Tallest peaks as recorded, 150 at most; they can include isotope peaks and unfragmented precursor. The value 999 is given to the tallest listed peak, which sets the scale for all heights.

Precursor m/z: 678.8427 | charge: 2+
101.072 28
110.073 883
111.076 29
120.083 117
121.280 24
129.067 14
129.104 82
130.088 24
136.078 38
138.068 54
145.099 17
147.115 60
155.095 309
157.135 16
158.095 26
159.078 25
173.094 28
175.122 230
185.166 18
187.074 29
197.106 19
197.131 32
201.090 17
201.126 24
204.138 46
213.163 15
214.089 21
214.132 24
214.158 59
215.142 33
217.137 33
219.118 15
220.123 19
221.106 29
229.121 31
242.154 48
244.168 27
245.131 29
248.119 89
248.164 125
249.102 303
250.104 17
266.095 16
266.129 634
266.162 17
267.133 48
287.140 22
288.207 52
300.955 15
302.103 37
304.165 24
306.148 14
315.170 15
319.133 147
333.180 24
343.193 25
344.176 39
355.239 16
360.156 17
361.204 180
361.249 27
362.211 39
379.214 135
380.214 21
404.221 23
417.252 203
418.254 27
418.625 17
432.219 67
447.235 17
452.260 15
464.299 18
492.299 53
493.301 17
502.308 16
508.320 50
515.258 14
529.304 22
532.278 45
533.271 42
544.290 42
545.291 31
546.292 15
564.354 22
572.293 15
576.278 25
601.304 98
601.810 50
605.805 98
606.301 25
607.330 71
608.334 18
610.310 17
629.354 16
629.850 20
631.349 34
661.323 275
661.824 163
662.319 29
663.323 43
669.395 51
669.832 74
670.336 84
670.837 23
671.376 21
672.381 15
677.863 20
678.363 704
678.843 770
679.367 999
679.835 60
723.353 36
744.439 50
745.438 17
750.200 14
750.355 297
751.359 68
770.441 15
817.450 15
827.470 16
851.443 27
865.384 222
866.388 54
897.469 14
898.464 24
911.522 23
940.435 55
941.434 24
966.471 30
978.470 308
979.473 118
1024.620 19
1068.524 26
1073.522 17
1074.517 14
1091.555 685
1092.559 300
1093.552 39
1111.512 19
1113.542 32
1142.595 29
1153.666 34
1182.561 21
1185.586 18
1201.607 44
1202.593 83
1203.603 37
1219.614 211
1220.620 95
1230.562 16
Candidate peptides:
1) HQLLDSMDLER (prob. 0.99)
Error: +15.1 ppm; Intensity explained: 57%; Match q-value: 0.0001; Protein: Elongation factor 4 (lepA, A0A1D2JX39); Taxon: Brochothrix thermosphacta; Precursor neutral mass: 1355.671 Da; Stretches of unproven order: none
What each peak is: 101.072 [immonium Q], 110.073 [immonium H], 111.076 [immonium H+i], 158.095 [y_1-NH3], 175.122 [y_1], 201.126 [int(LD-CO)], 214.158 [int(QL-CO)], 229.121 [int(LD)], 242.154 [int(QL)], 248.119 [b_2-H2O], 249.102 [b_2-NH3], 250.104 [b_2-NH3+i], 266.129 [b_2], 267.133 [b_2+i], 287.140 [y_2-NH3], 304.165 [y_2], 355.239 [int(QLL)], 361.204 [b_3-H2O], 362.211 [b_3-H2O+i], 379.214 [b_3], 380.214 [b_3+i], 417.252 [y_3], 418.254 [y_3+i], 492.299 [b_4], 493.301 [b_4+i], 515.258 [y_4-NH3], 532.278 [y_4], 601.304 [y_10-H2O^2], 601.810 [y_10-H2O^2+i], 607.330 [b_5], 608.334 [b_5+i], 610.310 [y_10^2], 663.323 [y_5], 669.832 [parent-H2O^2], 670.336 [parent-H2O^2+i], 670.837 [parent-H2O^2+2i], 678.843 [parent^2], 750.355 [y_6], 751.359 [y_6+i], 865.384 [y_7], 866.388 [y_7+i], 940.435 [b_8], 941.434 [b_8+i], 978.470 [y_8], 979.473 [y_8+i], 1091.555 [y_9], 1092.559 [y_9+i], 1182.561 [b_10], 1201.607 [y_10-H2O], 1202.593 [y_10-NH3], 1203.603 [y_10-NH3+i], 1219.614 [y_10], 1220.620 [y_10+i]

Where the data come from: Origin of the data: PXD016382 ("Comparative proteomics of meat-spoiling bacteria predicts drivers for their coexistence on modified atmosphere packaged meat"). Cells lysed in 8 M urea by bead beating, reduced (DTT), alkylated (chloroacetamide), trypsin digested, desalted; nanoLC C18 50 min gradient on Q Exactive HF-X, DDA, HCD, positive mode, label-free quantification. Digested with trypsin. Acquisition: HCD on Q Exactive HF-X.